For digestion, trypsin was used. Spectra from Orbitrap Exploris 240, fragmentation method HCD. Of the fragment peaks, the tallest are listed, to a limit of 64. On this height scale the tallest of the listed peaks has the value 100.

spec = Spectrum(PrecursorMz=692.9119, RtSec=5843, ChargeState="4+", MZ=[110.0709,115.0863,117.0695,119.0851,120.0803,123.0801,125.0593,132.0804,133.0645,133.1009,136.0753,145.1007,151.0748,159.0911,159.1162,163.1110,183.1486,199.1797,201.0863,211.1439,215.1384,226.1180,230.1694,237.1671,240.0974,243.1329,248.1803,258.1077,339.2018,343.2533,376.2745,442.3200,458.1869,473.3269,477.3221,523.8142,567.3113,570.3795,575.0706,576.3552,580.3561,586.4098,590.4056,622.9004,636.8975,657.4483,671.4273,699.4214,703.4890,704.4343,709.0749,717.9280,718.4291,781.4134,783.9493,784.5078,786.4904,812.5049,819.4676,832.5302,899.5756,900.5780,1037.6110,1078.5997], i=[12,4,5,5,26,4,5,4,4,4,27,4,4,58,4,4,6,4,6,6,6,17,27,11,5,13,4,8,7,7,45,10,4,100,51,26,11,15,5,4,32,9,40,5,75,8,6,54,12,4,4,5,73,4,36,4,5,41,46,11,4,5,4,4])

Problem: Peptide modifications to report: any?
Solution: Yes. To be listed: a TMT 6/10/11-plex tag on the N-terminus, a TMT 6/10/11-plex tag on K1 and a TMT 6/10/11-plex tag on K18.

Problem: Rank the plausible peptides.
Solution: [+229.1629]-K[+229.1629]GSISDLLYMAWLEILTK[+229.1629], almost certain

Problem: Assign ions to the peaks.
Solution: imm. Y 136.0753; imm. W 159.0911; int(LT) 215.1384; cleaved tag 230.1694; int(LE) 243.1329; y1 376.2745; y2 477.3221; b6++ 523.8142; b7++ 580.3561; y3 590.4056; b8++ 636.8975; y4 703.4890; b9++ 718.4291; b10++ 783.9493; b11++ 819.4676; y5 832.5302

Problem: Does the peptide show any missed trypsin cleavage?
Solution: 1 found, after K1.

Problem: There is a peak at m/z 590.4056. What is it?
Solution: The ion observed at m/z 590.4056 is y3. It represents the last 3 residues (LTK), charge 1+.

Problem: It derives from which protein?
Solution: Solute carrier family 12 member 1 (Slc12a1, P55014), residues 1058 to 1075.